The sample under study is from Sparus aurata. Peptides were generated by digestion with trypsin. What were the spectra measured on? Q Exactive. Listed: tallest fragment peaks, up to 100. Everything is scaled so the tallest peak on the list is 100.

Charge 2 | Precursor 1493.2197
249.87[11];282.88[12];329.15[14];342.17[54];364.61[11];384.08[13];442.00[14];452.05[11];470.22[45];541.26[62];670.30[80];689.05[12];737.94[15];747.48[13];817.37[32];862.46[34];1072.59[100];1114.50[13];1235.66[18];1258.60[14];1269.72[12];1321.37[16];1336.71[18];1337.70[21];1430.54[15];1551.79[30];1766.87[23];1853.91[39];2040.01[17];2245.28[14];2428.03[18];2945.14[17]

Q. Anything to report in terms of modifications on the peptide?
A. Yes. Mods: acetylation on the N-terminus and carbamidomethylation on C22.

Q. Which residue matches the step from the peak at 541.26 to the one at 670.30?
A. The step is 129.04; glutamate (E) has residue mass 129.04 and matches it.

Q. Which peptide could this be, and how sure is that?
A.
- (ac)-ADLQAEFESVSSGASQTYPIQC(cam)SALRK: 99%

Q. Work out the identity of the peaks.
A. 329.15 (int(QAE)); 342.17 (b3); 470.22 (b4); 541.26 (b5); 670.30 (b6); 817.37 (b7); 862.46 (y7); 1072.59 (y9); 1114.50 (b10-H2O); 1258.60 (y23++); 1336.71 (y11); 1337.70 (y11 iso1); 1551.79 (y13); 1766.87 (y16); 1853.91 (y17); 2040.01 (y19)

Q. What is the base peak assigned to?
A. The peak at m/z 1072.59 is assigned to y9, which represents the last 9 residues (PIQCSALRK), charge 1+.

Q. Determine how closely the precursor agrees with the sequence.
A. The deviation from the calculated m/z of 1493.2166 is +2.1 ppm.